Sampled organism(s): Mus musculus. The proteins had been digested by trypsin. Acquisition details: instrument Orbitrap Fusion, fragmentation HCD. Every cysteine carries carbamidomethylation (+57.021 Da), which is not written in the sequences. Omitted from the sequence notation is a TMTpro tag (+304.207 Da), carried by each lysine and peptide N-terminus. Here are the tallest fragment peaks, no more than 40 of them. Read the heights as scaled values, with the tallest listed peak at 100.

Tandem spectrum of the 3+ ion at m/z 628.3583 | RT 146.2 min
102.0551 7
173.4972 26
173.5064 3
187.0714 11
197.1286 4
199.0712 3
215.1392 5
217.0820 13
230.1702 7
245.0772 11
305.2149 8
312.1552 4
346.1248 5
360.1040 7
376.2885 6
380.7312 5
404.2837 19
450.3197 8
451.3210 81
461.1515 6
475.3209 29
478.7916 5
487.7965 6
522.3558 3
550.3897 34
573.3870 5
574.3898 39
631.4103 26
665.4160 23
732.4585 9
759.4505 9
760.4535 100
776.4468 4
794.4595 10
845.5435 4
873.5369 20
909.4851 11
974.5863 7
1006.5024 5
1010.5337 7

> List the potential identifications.
  VAVGELTDEDVK, probability 99%

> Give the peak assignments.
451.3210 y1, 550.3897 y2, 665.4160 y3, 794.4595 y4, 909.4851 y5, 1010.5337 y6, 404.2837 b1, 475.3209 b2, 574.3898 b3, 631.4103 b4, 760.4535 b5, 873.5369 b6, 974.5863 b7, 776.4468 y4-H2O, 376.2885 a1, 732.4585 a5, 845.5435 a6, 187.0714 int(GE), 197.1286 int(LT-H2O), 199.0712 int(TD-H2O), 215.1392 int(LT), 217.0820 int(TD), 245.0772 int(DE), 346.1248 int(TDE), 360.1040 int(DED), 461.1515 int(TDED), 102.0551 imm. E, 305.2149 cleaved tag

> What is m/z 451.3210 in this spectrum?
m/z 451.3210 is y1: the last residue (K), charge 1+.

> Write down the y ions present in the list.
y1, y2, y3, y4, y5 and y6.